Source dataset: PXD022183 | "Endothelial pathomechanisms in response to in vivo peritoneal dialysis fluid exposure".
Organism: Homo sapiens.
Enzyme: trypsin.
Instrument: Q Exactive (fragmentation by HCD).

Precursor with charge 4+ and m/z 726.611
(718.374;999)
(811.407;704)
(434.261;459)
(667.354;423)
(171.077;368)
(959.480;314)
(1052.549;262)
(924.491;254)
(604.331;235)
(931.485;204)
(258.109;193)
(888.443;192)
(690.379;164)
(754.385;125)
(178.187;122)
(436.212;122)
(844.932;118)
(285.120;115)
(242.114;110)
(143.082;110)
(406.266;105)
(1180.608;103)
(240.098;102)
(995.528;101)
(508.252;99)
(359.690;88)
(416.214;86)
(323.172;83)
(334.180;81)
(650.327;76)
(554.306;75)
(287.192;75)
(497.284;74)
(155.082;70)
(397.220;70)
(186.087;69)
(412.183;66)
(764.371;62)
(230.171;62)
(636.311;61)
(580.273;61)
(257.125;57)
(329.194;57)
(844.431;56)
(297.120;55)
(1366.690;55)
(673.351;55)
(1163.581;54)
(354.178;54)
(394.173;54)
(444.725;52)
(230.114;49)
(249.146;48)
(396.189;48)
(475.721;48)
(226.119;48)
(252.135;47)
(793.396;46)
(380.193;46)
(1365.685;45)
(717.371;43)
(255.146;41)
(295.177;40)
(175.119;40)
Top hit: (tmt)-GFP(ox)GNP(ox)GAP(ox)GSPGPAGQQGAIGSP(ox)GPAGPR
Est. probability: 0.60
Competing matches: (tmt)-GFP(ox)GNP(ox)GAPGSP(ox)GPAGQQGAIGSP(ox)GPAGPR (0.10)
These differ only in where the modification sits.
Neutral mass: 2902.415 Da
Matched peaks, assuming the first:
(718.374;999) = b_5
(811.407;704) = y_9
(434.261;459) = b_2
(667.354;423) = y_7
(171.077;368) = P(ox)G internal
(959.480;314) = b_8
(1052.549;262) = y_12
(924.491;254) = y_10
(604.331;235) = b_4
(931.485;204) = a_8
(258.109;193) = P(ox)GS internal
(888.443;192) = b_7
(690.379;164) = a_5
(754.385;125) = y_8
(178.187;122) = n/a
(436.212;122) = n/a
(844.932;118) = n/a
(285.120;115) = P(ox)GN internal
(242.114;110) = P(ox)GA internal
(143.082;110) = P(ox)G-CO internal
(406.266;105) = a_2
(1180.608;103) = y_13
(240.098;102) = P(ox)GS-H2O internal
(995.528;101) = y_11
(508.252;99) = PGPAGQ internal
(359.690;88) = n/a
(416.214;86) = n/a
(323.172;83) = PGPA internal
(334.180;81) = y_7++
(650.327;76) = y_7-NH3
(554.306;75) = y_6
(287.192;75) = b_1
(497.284;74) = y_5
(155.082;70) = PG internal
(397.220;70) = n/a
(186.087;69) = GQ internal
(412.183;66) = P(ox)GAP(ox)G internal
(764.371;62) = n/a
(230.171;62) = cleaved tag
(636.311;61) = n/a
(580.273;61) = n/a
(257.125;57) = QQ internal
(329.194;57) = y_3
(844.431;56) = y_19++
(297.120;55) = n/a
(1366.690;55) = y_15 isotope
(673.351;55) = n/a
(1163.581;54) = y_13-NH3
(354.178;54) = PAGQ internal
(394.173;54) = n/a
(444.725;52) = n/a
(230.114;49) = n/a
(249.146;48) = y_5++
(396.189;48) = P(ox)GPAG internal
(475.721;48) = n/a
(226.119;48) = GPA internal
(252.135;47) = PGP internal
(793.396;46) = y_9-H2O
(380.193;46) = PGPAG internal
(1365.685;45) = y_15
(717.371;43) = n/a
(255.146;41) = y_2-NH3
(295.177;40) = n/a
(175.119;40) = y_1